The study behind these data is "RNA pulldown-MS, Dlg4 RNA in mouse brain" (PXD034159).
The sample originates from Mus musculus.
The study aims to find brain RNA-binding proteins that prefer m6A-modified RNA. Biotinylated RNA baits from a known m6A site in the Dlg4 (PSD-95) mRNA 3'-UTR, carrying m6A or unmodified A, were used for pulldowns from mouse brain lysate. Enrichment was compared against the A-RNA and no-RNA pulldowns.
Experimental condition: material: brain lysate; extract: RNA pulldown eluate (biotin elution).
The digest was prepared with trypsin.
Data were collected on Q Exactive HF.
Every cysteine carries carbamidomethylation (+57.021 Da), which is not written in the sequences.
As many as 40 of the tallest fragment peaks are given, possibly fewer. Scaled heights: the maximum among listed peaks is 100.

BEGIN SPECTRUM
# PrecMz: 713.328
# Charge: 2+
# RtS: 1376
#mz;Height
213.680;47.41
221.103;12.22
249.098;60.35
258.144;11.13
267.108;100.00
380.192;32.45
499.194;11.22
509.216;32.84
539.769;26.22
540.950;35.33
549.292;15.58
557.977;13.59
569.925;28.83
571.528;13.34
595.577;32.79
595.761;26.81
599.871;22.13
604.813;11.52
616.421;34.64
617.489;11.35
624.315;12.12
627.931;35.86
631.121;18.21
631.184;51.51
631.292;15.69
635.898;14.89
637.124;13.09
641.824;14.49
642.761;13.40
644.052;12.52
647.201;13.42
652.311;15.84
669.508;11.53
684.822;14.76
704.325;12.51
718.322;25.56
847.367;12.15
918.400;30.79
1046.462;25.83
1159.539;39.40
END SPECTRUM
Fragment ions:
| m/z | ion |
|---|---|
| 631.29 | y5 |
| 718.32 | y6 |
| 847.37 | y7 |
| 918.40 | y8 |
| 1046.46 | y9 |
| 1159.54 | y10 |
| 267.11 | b2 |
| 380.19 | b3 |
| 258.14 | y2-H2O |
| 249.10 | b2-H2O |
| 704.33 | precursor-H2O++ |
Proposed sequence: EHLQAESPEEEK, 0.99
Mods: none
Elemental formula: C59H92N16O25
Calculated monoisotopic mass: 1424.6420 Da
Intensity explained: 37%
Organism: Mus musculus
Order taken from the database: E1-H2, P8-K12